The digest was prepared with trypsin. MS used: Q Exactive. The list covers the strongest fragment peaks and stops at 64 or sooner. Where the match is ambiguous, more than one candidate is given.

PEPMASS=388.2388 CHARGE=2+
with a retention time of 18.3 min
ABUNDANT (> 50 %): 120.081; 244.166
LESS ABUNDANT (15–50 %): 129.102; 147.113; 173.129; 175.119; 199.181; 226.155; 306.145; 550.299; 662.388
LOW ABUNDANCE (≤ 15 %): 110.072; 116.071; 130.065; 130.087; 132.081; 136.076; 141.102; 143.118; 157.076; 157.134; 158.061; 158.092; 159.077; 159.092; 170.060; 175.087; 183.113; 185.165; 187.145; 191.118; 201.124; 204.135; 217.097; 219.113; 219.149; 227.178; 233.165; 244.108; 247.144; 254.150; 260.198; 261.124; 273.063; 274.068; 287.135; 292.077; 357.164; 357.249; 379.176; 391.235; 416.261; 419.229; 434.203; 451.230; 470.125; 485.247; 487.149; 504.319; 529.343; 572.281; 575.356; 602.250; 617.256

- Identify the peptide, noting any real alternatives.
    ISAFLPK [0.99]

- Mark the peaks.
  244.17 [y2] | 120.08 [Imm-F] | 306.15 [internal SAF] | 662.39 [y6] | 129.10 [y1-H2O] | 147.11 [y1] | 173.13 [a2] | 226.16 [y2-H2O] | 575.36 [y5] | 357.25 [y3] | 201.12 [b2] | 130.09 [y1-NH3] | 183.11 [b2-H2O] | 219.11 [internal AF] | 159.08 [internal SA] | 504.32 [y4] | 191.12 [internal AF-CO] | 419.23 [b4] | 391.24 [a4] | 254.15 [b3-H2O]

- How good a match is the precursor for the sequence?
  Calc. m/z 388.2393, error -1.2 ppm.

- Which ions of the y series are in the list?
  y1, y2, y3, y4, y5 and y6.

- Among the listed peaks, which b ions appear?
  b2 and b4.

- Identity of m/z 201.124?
  The peak at m/z 201.124 is assigned to b2, which represents the first 2 residues (IS), charge 1+.